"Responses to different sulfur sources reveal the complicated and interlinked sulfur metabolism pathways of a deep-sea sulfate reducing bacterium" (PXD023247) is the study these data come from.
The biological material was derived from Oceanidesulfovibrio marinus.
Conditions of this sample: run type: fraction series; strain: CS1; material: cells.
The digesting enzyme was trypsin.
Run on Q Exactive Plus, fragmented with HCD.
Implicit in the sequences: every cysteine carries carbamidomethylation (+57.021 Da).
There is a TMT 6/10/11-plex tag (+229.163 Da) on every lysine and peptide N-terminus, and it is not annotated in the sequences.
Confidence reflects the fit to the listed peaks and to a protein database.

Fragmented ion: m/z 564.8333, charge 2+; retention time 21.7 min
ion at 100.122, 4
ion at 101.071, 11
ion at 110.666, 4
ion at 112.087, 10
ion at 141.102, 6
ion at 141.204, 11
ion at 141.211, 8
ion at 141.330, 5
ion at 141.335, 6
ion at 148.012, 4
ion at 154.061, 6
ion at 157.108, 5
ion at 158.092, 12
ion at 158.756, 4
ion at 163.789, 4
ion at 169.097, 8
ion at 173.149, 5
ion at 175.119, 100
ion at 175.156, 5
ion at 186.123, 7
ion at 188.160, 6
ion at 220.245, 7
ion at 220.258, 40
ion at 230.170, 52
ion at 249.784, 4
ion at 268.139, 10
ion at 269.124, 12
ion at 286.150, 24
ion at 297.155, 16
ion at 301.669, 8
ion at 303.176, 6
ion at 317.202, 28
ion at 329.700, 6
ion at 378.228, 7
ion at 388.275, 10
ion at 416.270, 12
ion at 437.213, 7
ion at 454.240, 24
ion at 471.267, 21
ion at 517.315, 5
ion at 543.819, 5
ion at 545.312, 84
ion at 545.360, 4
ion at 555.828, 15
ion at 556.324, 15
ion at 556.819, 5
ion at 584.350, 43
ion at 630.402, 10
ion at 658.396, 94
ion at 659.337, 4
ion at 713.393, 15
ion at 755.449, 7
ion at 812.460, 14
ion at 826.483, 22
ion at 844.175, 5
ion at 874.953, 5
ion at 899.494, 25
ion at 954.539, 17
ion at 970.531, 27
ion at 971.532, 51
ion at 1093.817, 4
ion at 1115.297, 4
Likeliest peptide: SVELPAQR
ID confidence: 99%
Close rivals: none in contention
Modifications: only the fixed ones | Formula: C46[13C]4H86N13[15N]O15 | Monoisotopic mass: 1127.6502 Da | Precursor mass error: +1.7 ppm | Matched intensity: 68% | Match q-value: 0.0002 | Protein match: Electron transfer flavoprotein subunit beta (DQK91_00990, A0A6P1ZL71) | Position in protein: 236-243 | Species: Oceanidesulfovibrio marinus
Interpreted peaks: {"y1": 175.119, "b4": 658.396, "b3": 545.312, "intact tag": 230.170, "y5": 584.350, "b1": 317.202, "y2-NH3": 286.150, "y4-NH3": 454.240, "b6": 826.483, "y4": 471.267, "b7": 954.539, "internal PAQ": 297.155, "y6": 713.393, "precursor-H2O++ isotope": 556.324, "precursor-H2O++": 555.828, "y7": 812.460, "b2": 416.270, "y1-NH3": 158.092, "immonium Q": 101.071, "immonium R-NH3": 112.087, "a2": 388.275, "a4": 630.402, "internal PA": 169.097, "b5": 755.449, "internal PA-CO": 141.102, "y2": 303.176, "y1-H2O": 157.108, "a3": 517.315}